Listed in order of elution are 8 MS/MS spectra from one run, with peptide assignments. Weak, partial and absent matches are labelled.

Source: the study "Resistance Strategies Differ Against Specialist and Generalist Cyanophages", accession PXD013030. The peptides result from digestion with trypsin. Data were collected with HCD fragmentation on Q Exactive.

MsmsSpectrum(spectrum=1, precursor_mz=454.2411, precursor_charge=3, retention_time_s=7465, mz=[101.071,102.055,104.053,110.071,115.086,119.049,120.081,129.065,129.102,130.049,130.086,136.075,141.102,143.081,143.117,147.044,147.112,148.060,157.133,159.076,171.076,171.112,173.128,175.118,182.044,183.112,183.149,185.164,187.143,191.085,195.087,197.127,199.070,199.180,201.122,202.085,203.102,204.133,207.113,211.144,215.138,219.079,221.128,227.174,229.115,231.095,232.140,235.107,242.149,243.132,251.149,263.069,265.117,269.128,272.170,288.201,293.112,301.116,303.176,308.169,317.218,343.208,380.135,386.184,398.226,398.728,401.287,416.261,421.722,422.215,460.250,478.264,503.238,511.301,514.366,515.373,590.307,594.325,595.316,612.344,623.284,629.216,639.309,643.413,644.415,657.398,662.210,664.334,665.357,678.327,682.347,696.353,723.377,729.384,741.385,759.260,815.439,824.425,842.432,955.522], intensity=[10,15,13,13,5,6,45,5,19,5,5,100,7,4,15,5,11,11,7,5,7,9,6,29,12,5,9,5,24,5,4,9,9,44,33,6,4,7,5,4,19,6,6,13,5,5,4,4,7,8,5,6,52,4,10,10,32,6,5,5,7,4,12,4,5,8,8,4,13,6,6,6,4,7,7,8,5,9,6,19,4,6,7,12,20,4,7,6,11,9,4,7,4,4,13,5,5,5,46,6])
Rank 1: YELITETGH[Carbamidomethyl]LK (0.50)
Labelled peaks: Y immonium at 136.075, a2 at 265.117, y7 at 842.432, b2 at 293.112, y5 at 612.344, y1-H2O at 129.102, E immonium at 102.055, H immonium at 110.071, y7++ at 421.722, y6 at 741.385, y1 at 147.112, y4 at 511.301, y8++ at 478.264, y8 at 955.522, y5-NH3 at 595.316, y7-H2O at 824.425, y1-NH3 at 130.086, y6-H2O at 723.377

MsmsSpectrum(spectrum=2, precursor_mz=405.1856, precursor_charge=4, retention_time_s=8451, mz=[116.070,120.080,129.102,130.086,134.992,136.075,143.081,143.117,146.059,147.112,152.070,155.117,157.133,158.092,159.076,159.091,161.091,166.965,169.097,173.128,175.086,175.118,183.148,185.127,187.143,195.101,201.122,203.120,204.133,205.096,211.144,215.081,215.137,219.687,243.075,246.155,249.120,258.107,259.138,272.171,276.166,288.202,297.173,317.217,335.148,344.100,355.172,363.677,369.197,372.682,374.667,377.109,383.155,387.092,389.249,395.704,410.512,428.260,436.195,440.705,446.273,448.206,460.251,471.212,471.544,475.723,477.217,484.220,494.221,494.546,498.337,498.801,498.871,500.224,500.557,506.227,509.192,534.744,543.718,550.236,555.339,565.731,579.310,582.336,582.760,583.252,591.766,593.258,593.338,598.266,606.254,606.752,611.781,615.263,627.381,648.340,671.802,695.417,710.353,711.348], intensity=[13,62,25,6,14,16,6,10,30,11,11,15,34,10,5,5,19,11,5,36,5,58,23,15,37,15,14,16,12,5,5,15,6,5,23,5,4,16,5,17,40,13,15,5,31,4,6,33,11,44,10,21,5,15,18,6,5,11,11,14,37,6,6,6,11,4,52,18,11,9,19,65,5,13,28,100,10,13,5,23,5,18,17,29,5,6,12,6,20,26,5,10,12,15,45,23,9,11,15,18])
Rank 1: TSSLVISNLDNTC[Carbamidomethyl]R + a calcium ion in place of two protons (+37.947 Da) (site open) (0.40)
Labelled peaks: y1 at 175.118, y2 at 335.148, y4 at 550.236, a2 at 161.091, y9++ at 565.731, b3-H2O at 258.107, y10++ at 615.263, y3 at 436.195, y8++ at 509.192, y1-NH3 at 158.092, y10-NH3++ at 606.752, y11++ at 671.802, y10-H2O++ at 606.254

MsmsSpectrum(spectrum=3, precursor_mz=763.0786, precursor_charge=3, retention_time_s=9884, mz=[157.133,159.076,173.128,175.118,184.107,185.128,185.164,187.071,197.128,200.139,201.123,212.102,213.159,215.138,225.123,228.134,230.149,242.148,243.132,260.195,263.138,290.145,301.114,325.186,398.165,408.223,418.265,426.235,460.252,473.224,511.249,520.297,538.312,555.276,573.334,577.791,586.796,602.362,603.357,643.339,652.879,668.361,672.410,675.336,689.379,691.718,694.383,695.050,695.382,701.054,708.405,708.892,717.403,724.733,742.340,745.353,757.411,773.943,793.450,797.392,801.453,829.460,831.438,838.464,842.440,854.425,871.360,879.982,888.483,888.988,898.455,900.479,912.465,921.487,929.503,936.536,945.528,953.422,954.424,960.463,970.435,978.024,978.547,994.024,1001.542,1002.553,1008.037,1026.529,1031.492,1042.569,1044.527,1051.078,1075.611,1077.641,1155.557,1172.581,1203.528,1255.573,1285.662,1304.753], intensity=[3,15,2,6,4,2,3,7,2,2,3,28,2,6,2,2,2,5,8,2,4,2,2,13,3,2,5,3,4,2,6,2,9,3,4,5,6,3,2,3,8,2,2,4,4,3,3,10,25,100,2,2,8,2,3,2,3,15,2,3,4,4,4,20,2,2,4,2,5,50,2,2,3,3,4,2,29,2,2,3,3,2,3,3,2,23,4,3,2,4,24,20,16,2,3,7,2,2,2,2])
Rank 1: DAPNLTELETKPK[Carbamidomethyl]VFETGIK (0.75)
Labelled peaks: y18+++ at 701.054, y15++ at 888.988, y16++ at 945.528, internal PN at 212.102, y17++ at 1002.553, y14++ at 838.464, y18++ at 1051.078, y9 at 1075.611, y13++ at 773.943, a2 at 159.076, internal PNL at 325.186, y9++ at 538.312, internal EL at 243.132, y11++ at 652.879, y12++ at 717.403, b2 at 187.071, internal LT at 215.138, b5 at 511.249, y4 at 418.265, internal PN-CO at 184.107, y14-H2O++ at 829.460, y18-NH3++ at 1042.569, internal PNLT at 426.235, internal PNLTE at 555.276, y4-NH3++ at 201.123, b4 at 398.165, y10++ at 602.362, y15-H2O++ at 879.982, y7 at 793.450, internal NL at 228.134, y19+++ at 724.733, internal PNLTEL at 668.361, y12-NH3++ at 708.892, b8 at 854.425, y11 at 1304.753, internal TK at 230.149, internal TELE at 473.224, internal LT-H2O at 197.128, internal NL-CO at 200.139, internal EL-H2O at 225.123, y2 at 260.195

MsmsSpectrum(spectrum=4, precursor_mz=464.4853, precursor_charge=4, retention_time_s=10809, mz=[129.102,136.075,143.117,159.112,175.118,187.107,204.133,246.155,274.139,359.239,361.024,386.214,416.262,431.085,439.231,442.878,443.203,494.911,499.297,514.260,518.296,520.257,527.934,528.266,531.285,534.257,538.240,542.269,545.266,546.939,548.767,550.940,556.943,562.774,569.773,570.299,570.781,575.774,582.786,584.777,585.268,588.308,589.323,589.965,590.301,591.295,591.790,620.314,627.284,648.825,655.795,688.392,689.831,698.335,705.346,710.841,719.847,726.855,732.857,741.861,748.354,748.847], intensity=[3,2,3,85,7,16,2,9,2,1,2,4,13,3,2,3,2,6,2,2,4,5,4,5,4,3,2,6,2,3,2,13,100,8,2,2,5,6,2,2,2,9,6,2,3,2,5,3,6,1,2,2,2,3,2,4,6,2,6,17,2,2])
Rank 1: no confident match

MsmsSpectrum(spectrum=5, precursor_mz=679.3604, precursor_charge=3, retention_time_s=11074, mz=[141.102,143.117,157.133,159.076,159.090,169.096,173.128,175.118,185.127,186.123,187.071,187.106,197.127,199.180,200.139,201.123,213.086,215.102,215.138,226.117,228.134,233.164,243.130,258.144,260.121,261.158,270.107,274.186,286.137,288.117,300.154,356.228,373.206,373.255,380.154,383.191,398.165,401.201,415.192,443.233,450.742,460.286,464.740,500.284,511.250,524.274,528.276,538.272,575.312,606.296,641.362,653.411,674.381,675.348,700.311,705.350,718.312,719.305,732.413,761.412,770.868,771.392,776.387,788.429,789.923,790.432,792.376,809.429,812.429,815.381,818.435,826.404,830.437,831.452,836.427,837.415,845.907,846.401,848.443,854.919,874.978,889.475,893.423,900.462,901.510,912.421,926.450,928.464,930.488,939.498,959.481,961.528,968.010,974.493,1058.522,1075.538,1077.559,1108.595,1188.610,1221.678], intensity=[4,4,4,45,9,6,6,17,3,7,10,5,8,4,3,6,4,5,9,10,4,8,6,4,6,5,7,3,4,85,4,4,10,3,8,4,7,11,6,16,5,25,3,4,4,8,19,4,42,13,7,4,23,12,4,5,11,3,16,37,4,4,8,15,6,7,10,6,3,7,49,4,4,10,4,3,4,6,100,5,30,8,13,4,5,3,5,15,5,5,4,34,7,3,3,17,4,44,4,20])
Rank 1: TGEIGDGK[Carbamidomethyl]IFISSVDSVVR (0.70)
Labelled peaks: y8 at 848.443, b3 at 288.117, y15++ at 818.435, b2 at 159.076, y10 at 1108.595, y5 at 575.312, y7 at 761.412, y9 at 961.528, y16++ at 874.978, y4 at 460.286, y6 at 674.381, y11 at 1221.678, y1 at 175.118, b10 at 1075.538, y13++ at 732.413, b9 at 928.464, b4 at 401.201, internal GE at 187.071, a4 at 373.206, internal IF-CO at 233.164, y18++ at 968.010, b3-H2O at 270.107, b8 at 815.381, y15-H2O++ at 809.429, internal GDGK[Carbamidomethyl] at 415.192, internal IS at 201.123, internal IS-CO at 173.128, y14++ at 789.923, internal SV-H2O at 169.096, a3 at 260.121, internal IF at 261.158, internal VD at 215.102, y17++ at 939.498, internal SV at 187.106, y17-H2O++ at 930.488, internal IGD at 286.137, b10++ at 538.272, y8-H2O at 830.437, y3-NH3 at 356.228, internal GEI at 300.154, b4-H2O at 383.191, b11 at 1188.610, y2 at 274.186, b9++ at 464.740, y3 at 373.255

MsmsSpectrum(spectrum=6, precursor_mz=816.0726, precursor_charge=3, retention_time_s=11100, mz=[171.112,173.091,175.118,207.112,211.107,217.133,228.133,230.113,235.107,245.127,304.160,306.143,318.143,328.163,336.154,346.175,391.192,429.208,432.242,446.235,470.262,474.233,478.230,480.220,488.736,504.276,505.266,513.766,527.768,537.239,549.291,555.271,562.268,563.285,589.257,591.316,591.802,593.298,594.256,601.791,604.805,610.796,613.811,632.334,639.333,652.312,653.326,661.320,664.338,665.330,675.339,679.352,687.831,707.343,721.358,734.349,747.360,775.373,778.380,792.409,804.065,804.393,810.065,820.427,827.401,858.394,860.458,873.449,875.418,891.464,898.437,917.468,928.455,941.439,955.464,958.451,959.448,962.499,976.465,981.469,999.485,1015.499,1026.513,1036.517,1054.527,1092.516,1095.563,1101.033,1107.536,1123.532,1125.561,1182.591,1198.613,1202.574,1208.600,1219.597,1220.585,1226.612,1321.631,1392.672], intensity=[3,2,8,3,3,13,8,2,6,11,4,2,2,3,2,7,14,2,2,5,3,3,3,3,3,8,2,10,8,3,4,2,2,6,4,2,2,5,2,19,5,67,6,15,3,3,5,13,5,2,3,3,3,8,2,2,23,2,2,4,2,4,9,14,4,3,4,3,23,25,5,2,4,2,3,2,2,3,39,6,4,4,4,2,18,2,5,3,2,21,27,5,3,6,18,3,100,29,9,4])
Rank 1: VQN[Deamidated]GHGLIAYATPFTQDQLSER (0.95)
Mass error: +1.4 ppm; Matched intensity: 84%
Labelled peaks: y10 at 1220.585, y10++ at 610.796, y8 at 976.465, b12 at 1226.612, b11 at 1125.561, b9 at 891.464, y6 at 747.360, y7 at 875.418, y9 at 1123.532, y10-H2O++ at 601.791, b10 at 1054.527, b12-H2O at 1208.600, y5 at 632.334, b8 at 820.427, y3 at 391.192, internal PF-CO at 217.133, y11++ at 661.320, internal PF at 245.127, p-H2O+++ at 810.065, y11 at 1321.631, b2 at 228.133, y4 at 504.276, b7 at 707.343, y1 at 175.118, b10++ at 527.768, internal TPF at 346.175, internal AY at 235.107, y10-H2O at 1202.574, b12++ at 613.811, b11++ at 563.285, b12-H2O++ at 604.805, b13-H2O++ at 653.326, b9++ at 446.235, y12 at 1392.672, internal PFTQD at 589.257, y18-NH3++ at 1015.499, y2 at 304.160, internal AY-CO at 207.112, y20-H2O++ at 1101.033, y11-H2O++ at 652.312, y8-NH3++ at 480.220, y7-NH3 at 858.394, internal TPF-H2O at 328.163, a7 at 679.352, b9-H2O at 873.449, b5 at 537.239, y12-H2O++ at 687.831, b2-NH3 at 211.107, a12 at 1198.613, y8++ at 488.736, internal PFTQ at 474.233, internal GL at 171.112, internal AT at 173.091, y7-H2O++ at 429.208, y9++ at 562.268, y8-H2O M+1 at 959.448, y8-H2O at 958.451, internal YAT at 336.154, internal YAT-H2O at 318.143, b6 at 594.256, internal TQ at 230.113, internal AYA at 306.143, b10-H2O at 1036.517

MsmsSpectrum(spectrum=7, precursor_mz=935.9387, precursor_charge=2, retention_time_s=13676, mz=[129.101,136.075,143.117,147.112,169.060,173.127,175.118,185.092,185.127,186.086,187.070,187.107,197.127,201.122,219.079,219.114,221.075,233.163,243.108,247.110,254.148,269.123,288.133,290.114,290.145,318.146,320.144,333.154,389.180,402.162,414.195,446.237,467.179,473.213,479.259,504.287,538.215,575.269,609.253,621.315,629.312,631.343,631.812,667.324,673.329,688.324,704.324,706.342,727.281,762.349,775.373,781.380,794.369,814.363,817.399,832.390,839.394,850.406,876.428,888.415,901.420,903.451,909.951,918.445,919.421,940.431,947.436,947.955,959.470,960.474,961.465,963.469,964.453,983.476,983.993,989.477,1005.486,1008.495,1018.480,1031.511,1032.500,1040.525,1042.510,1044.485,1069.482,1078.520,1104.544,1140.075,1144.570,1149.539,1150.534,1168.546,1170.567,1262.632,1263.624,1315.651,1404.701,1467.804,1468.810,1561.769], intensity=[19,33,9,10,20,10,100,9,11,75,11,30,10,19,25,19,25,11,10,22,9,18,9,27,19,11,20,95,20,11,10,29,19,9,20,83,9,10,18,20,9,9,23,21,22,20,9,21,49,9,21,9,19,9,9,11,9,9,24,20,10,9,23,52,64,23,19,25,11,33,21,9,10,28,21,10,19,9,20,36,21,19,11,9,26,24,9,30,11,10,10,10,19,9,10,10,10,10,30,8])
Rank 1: GQFISTSEIDALAAM[Oxidation]VSD (0.99)
Mass error: -2.0 ppm; Matched intensity: 22%
Labelled peaks: b3 at 333.154, b2 at 186.086, b4 at 446.237, internal AAM[Oxidation] at 290.114, y2 at 221.075, y8-H2O at 775.373, y3 at 320.144, b2-NH3 at 169.060, y4 at 467.179, y6 at 609.253, internal AM[Oxidation]V at 318.146, b8-H2O at 832.390, y11 at 1150.534, b13-H2O at 1315.651, b11 at 1149.539, b14 at 1404.701, b9 at 963.469, b12 at 1262.632, y5 at 538.215, b7-NH3 at 704.324

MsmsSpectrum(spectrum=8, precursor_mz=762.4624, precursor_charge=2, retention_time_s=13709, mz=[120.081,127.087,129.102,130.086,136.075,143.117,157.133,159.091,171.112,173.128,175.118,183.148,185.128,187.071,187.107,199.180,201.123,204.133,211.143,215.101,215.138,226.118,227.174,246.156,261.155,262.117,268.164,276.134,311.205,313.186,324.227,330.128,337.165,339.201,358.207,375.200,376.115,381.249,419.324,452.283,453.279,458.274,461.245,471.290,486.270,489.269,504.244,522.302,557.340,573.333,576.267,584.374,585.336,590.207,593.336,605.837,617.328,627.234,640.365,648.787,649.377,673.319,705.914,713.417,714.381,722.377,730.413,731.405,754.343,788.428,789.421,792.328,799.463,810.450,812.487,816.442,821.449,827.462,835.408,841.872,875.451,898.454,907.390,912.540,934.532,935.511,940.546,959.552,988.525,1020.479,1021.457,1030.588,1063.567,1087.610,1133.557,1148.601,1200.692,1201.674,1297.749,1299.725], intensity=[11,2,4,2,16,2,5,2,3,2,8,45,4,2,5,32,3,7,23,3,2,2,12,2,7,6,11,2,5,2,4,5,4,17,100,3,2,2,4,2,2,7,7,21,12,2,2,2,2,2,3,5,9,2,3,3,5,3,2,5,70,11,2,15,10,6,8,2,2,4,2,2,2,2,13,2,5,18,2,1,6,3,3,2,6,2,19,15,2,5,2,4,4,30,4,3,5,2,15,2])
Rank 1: unknown